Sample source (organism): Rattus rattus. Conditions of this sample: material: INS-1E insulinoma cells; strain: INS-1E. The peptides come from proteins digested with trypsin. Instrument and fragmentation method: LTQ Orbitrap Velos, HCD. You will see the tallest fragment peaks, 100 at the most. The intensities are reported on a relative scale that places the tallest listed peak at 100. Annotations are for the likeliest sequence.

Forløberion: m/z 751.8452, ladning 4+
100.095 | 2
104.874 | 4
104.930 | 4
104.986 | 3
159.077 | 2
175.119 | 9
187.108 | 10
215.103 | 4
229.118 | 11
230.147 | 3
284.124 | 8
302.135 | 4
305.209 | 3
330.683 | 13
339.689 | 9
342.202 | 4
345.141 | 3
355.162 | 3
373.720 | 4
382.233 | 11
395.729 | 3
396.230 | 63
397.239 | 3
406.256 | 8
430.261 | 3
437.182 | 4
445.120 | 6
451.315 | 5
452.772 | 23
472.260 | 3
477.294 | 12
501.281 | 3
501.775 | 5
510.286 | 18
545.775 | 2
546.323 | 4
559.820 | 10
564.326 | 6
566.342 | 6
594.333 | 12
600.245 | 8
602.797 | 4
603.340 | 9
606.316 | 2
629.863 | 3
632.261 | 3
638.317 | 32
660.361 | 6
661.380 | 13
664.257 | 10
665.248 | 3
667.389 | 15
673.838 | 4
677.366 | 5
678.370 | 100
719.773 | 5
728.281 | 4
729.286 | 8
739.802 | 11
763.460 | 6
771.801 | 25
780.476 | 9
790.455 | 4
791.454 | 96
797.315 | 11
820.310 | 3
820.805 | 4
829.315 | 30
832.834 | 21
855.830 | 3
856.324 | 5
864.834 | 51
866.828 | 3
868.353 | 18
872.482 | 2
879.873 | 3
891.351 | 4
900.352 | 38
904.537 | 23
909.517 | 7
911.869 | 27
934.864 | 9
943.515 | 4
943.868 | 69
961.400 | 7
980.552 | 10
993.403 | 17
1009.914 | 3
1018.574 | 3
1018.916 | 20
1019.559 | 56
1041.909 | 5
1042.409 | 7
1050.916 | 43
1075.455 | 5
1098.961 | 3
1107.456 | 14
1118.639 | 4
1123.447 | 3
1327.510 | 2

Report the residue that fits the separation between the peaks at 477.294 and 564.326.
A residue mass of 87.032, that of serine (S), matches the observed gap of 87.032.

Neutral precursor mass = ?
Applying (m/z − 1.00728) × 4 yields 3003.352 Da.

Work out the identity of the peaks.
internal AS at 159.077 | y1 at 175.119 | internal VS at 187.108 | internal DV at 215.103 | internal ID at 229.118 | internal DVS-H2O at 284.124 | internal DVS at 302.135 | cleaved tag at 305.209 | internal IID at 342.202 | internal SAAD at 345.141 | b1 at 406.256 | y3 at 437.182 | b2 at 477.294 | b3-H2O at 546.323 | b3 at 564.326 | y4 at 600.245 | y10-CH4SO²⁺ at 632.261 | b4-H2O at 660.361 | y10²⁺ at 664.257 | b4 at 678.370 | y11-NH3²⁺ at 719.773 | y11²⁺ at 728.281 | y5 at 729.286 | y12-CH4SO²⁺ at 739.802 | a5 at 763.460 | y12²⁺ at 771.801 | b5 at 791.454 | y13-CH4SO²⁺ at 797.315 | y13-H2O²⁺ at 820.310 | y13-NH3²⁺ at 820.805 | y13²⁺ at 829.315 | y14-CH4SO²⁺ at 832.834 | y14-H2O²⁺ at 855.830 | y14-NH3²⁺ at 856.324 | y14²⁺ at 864.834 | y15-CH4SO²⁺ at 868.353 | y15-H2O²⁺ at 891.351 | y15²⁺ at 900.352 | b6 at 904.537 | y16-CH4SO²⁺ at 911.869 | y16-H2O²⁺ at 934.864 | y16²⁺ at 943.868 | y17-CH4SO²⁺ at 961.400 | y17²⁺ at 993.403 | y18-CH4SO²⁺ at 1018.916 | b7 at 1019.559 | y18-H2O²⁺ at 1041.909 | y18-NH3²⁺ at 1042.409 | y18²⁺ at 1050.916 | y19-CH4SO²⁺ at 1075.455 | y19²⁺ at 1107.456 | b8 at 1118.639 | y8 at 1123.447 | y10 at 1327.510

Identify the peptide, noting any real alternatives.
- [+304.2054]-TASNIIDVSAADSQGM[+15.9949]EQHEYM[+15.9949]DR (very high)
Likely co-fragmented peptide: [+304.2054]-QDLPNAM[+15.9949]NAAEITDK[+304.2054]/3 at m/z 752.40, with y1 at 451.315 | y2 at 566.342 | b3 at 661.380 | y3 at 667.389 | y4 at 780.476 | b5 at 872.482 | y5 at 909.517 | b6 at 943.515 | y6 at 980.552